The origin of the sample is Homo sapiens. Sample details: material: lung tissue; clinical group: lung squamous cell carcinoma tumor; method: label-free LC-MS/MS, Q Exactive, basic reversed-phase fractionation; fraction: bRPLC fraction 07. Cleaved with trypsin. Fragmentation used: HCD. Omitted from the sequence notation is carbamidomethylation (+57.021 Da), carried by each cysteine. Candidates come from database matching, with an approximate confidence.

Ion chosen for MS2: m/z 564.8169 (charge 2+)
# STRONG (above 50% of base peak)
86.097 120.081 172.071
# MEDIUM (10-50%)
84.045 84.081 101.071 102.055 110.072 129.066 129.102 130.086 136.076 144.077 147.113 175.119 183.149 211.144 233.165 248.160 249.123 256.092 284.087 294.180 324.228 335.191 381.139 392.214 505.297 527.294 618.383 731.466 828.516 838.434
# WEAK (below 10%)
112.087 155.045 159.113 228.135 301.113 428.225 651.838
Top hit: (+43.01)-QEPLLIGSTK, 0.99
PTMs: carbamylation on the N-terminus
Mass error: +0.5 ppm
Matched intensity: 68%
Bonds covered: 9 of 9
Protein match: Fatty acid synthase (FASN, P49327)
Residues: 317-326
Species: Homo sapiens
Measured neutral mass: 1127.619 Da
Residues the ladder does not order: none
Peaks accounted for: 86.097: immonium L/I, 172.071: b1, 129.102: y1-H2O, 144.077: a1, 84.045: immonium E-H2O, 84.081: immonium K-NH3, 392.214: y4, 828.516: y8, 147.113: y1, 505.297: y5, 618.383: y6, 101.071: immonium Q, 211.144: int(PL), 130.086: y1-NH3, 324.228: int(PLL), 183.149: int(PL-CO), 731.466: y7, 381.139: b3-NH3, 102.055: immonium E, 284.087: b2-NH3, 248.160: y2, 335.191: y3, 301.113: b2